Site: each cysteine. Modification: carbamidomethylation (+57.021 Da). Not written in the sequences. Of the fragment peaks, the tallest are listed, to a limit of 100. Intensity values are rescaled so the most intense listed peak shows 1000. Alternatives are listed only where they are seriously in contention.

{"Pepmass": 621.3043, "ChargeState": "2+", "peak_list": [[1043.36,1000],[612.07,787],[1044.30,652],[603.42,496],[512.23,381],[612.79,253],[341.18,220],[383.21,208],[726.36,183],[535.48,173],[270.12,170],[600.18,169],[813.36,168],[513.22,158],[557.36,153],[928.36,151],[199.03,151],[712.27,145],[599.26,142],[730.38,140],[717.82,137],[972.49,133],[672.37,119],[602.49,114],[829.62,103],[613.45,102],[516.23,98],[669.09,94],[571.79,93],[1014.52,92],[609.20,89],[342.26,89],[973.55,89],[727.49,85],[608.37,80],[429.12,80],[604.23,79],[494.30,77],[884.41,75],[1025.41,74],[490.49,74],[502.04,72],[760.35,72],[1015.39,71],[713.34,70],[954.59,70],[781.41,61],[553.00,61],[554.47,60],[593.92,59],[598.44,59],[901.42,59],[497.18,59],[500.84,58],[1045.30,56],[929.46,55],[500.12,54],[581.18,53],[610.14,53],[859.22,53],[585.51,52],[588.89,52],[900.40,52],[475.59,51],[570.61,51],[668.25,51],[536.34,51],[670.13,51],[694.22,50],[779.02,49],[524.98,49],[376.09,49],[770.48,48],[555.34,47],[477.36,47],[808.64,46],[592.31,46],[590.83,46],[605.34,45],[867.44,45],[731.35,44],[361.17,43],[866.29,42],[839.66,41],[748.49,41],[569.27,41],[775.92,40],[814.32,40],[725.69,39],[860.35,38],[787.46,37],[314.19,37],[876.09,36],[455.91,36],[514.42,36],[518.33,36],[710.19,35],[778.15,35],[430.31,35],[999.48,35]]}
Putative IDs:
1. VVDDSTIEIGGH, confident
Modified residues: none
Molecular formula: C52H84N14O21
Explained intensity: 50%
Bonds covered: 8 of 11
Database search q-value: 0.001
Source protein: Glyceraldehyde-3-phosphate dehydrogenase (KP509_08G060200, A0A8T2U630)
Protein positions: 153-164
Observed mass: 1240.594 Da
Peptide ends: one end was not made by the enzyme
Residues whose order the peaks leave open: T6-I7, G10-H12
Fragment ions: [(270.12, "y3"), (383.21, "y4"), (512.23, "y5"), (726.36, "y7"), (813.36, "y8"), (928.36, "y9"), (1043.36, "y10"), (571.79, "y11++"), (199.03, "b2"), (314.19, "b3"), (429.12, "b4"), (516.23, "b5"), (730.38, "b7"), (972.49, "b9"), (1025.41, "y10-H2O"), (599.26, "b6-H2O"), (712.27, "b7-H2O"), (612.07, "precursor-H2O++"), (513.22, "y5 isotope"), (713.34, "b7-H2O isotope"), (727.49, "y7 isotope"), (731.35, "b7 isotope"), (814.32, "y8 isotope"), (929.46, "y9 isotope"), (973.55, "b9 isotope"), (1044.30, "y10 isotope")]

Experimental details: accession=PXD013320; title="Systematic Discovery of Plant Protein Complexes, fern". The sample comes from Ceratopteris richardii. Experimental condition: run type: fraction series; material: frond extract; extract: native extract, size exclusion chromatography. Digestion: trypsin. Spectra from Orbitrap Fusion. MS2 resolution: low (0.5 m/z tolerance).